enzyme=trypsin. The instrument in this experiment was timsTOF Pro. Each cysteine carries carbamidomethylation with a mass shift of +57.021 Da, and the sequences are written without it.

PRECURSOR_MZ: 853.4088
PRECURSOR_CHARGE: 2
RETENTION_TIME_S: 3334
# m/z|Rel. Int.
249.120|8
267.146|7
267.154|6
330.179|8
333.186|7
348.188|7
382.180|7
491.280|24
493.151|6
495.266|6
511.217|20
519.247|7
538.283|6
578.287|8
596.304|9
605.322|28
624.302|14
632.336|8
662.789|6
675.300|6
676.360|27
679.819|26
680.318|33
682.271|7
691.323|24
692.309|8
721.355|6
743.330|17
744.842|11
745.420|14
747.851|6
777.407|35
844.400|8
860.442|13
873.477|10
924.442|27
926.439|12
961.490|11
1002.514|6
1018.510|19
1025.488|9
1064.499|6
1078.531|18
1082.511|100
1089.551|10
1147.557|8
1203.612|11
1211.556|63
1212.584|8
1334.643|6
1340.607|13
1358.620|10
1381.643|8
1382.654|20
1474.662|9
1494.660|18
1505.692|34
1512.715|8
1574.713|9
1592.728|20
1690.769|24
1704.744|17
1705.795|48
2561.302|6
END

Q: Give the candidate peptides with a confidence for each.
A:
* ISFFEGTM[Oxidation]TANSGSIK (0.99)

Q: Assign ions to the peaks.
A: b3-H2O at 330.18, b3 at 348.19, y5 at 491.28, int. SFFE at 511.22, a5 at 596.30, y6 at 605.32, b5 at 624.30, y7 at 676.36, y13(2+) at 679.82, y13(2+) iso1 at 680.32, y14-NH3(2+) at 744.84, y8 at 777.41, prec-H2O(2+) at 844.40, y9-CH4SO at 860.44, y9 at 924.44, y10-CH4SO at 961.49, y11-CH4SO at 1018.51, y10 at 1025.49, y11-H2O at 1064.50, y11 at 1082.51, y12-CH4SO at 1147.56, y12 at 1211.56, y13-H2O at 1340.61, y13 at 1358.62, y14 at 1505.69, y15-H2O at 1574.71, y15 at 1592.73, prec at 1705.80

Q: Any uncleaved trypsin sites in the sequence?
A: Zero missed sites.

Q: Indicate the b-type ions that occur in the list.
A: b3 and b5.

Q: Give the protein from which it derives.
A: Complement C3-like (LOC109047018, A0A9Q9VMU6, Cyprinus carpio), residues 394 to 409.

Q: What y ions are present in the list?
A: y5, y6, y7, y8, y9, y10, y11, y12, y13, y14 and y15.